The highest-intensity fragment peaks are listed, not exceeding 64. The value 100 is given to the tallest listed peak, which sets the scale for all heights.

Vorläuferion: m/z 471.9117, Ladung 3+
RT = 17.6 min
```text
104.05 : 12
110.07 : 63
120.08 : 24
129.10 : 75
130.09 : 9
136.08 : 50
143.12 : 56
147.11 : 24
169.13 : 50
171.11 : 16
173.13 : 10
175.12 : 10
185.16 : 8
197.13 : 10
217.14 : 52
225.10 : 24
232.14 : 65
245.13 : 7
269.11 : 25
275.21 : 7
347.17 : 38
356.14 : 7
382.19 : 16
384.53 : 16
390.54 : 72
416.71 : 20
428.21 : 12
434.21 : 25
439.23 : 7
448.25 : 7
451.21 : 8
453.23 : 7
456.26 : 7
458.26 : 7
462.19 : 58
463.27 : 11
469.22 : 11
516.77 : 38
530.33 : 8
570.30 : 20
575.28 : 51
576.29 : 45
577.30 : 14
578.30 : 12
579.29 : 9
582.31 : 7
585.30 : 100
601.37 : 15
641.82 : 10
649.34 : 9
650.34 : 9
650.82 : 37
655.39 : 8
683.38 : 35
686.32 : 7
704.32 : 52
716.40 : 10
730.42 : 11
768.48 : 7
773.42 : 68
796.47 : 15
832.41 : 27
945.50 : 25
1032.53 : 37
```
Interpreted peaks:
* 104.05 = immonium M
* 110.07 = immonium H
* 175.12 = y1
* 217.14 = a2
* 225.10 = internal HS
* 232.14 = y2
* 245.13 = b2
* 269.11 = internal MH
* 347.17 = y3
* 356.14 = internal MHS
* 382.19 = b3
* 390.54 = y10+++
* 416.71 = y7++
* 434.21 = y11+++
* 451.21 = b4-H2O
* 458.26 = internal SLKE
* 462.19 = y4
* 469.22 = b4
* 516.77 = y9++
* 575.28 = y5
* 576.29 = y10-H2O++
* 582.31 = b5
* 585.30 = y10++
* 641.82 = y11-H2O++
* 650.82 = y11++
* 704.32 = y6
* 832.41 = y7
* 945.50 = y8
* 1032.53 = y9
Potential peptides:
#1 IMHSLKELDDGR	high
Mods: none
Formula: C59H100N18O20S
Precursor mass error: +3.6 ppm
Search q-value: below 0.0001
From protein: DNA topoisomerase (ATP-hydrolyzing) (Celly_2984, F0RCR9)
Position in protein: 60-71
Likely also present: RLADNLIK, charge 2, m/z 471.79; its peaks: y1 147.11, b4 456.26, b5 570.30, b6 683.38, b7 796.47

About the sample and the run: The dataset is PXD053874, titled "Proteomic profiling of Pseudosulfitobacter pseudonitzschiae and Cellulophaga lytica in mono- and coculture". The study's record names Cellulophaga lytica and Pseudosulfitobacter pseudonitzschiae. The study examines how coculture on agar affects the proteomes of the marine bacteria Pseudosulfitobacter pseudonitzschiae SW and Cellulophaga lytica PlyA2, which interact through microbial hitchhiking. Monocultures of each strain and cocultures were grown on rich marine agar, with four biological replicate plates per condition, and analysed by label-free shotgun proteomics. Experimental condition: material: cells from agar colonies; medium: RMAR agar (1.2% agar). The protease used was trypsin. Spectra were acquired by HCD fragmentation; the instrument was Orbitrap Exploris 480.